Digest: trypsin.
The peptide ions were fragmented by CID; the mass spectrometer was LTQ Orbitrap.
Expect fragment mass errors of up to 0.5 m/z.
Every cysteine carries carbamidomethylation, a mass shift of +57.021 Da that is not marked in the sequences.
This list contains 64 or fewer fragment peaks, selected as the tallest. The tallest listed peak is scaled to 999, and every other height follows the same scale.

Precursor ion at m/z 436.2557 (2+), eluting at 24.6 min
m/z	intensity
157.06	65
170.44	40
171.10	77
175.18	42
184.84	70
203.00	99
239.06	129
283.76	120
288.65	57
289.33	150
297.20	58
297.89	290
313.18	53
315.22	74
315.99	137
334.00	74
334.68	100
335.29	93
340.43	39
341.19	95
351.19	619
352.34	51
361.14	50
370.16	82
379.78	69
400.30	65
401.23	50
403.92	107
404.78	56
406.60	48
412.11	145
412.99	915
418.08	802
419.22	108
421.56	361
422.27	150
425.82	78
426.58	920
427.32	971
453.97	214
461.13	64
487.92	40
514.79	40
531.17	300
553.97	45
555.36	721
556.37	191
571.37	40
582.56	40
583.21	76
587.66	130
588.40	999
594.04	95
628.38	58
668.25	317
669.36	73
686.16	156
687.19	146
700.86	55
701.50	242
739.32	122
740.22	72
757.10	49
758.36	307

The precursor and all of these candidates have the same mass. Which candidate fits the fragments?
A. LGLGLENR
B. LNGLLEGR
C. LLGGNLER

It's A: LGLGLENR.

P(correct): 0.99
Explained peaks:
157.06: y1-H2O+
171.10: b2+
175.18: y1+
289.33: y2+
313.18: a4+
341.19: b4+
351.19: y6++
418.08: y3+
419.22: y3+ 13C
427.32: precursor-H2O++
531.17: y4+
583.21: b6+
588.40: y5+
701.50: y6+
758.36: y7+